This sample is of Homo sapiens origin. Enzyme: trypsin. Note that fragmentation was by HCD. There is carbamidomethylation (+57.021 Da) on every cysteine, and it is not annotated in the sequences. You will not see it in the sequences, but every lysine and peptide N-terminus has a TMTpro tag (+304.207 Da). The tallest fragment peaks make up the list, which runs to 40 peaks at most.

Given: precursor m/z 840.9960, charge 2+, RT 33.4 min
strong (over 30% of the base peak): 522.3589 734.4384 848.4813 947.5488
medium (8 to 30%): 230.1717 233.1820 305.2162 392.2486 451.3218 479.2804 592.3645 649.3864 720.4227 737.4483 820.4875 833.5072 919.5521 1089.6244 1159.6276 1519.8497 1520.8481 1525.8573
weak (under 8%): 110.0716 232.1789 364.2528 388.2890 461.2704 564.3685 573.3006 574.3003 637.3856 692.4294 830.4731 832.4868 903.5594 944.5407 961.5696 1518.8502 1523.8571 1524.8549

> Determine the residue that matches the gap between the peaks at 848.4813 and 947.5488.
The two peaks differ by 99.0675; this matches valine (V), residue mass 99.0684.

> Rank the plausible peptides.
{"SSLGAQVPDAK": "confident"}

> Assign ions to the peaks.
* 451.3218 = y1
* 522.3589 = y2
* 637.3856 = y3
* 734.4384 = y4
* 833.5072 = y5
* 961.5696 = y6
* 1089.6244 = y8
* 392.2486 = b1
* 479.2804 = b2
* 592.3645 = b3
* 649.3864 = b4
* 720.4227 = b5
* 848.4813 = b6
* 947.5488 = b7
* 1159.6276 = b9
* 944.5407 = y6-NH3
* 461.2704 = b2-H2O
* 830.4731 = b6-H2O
* 364.2528 = a1
* 564.3685 = a3
* 692.4294 = a5
* 820.4875 = a6
* 919.5521 = a7
* 832.4868 = precursor-NH3++
* 305.2162 = intact tag

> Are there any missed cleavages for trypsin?
None were missed.

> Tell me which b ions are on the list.
b1, b2, b3, b4, b5, b6, b7 and b9.

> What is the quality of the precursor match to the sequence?
A theoretical m/z of 840.9924 puts the error at +4.2 ppm.

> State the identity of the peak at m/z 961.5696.
m/z: 961.5696 | Ion: y6 | Description: the last 6 residues (QVPDAK), charge 1+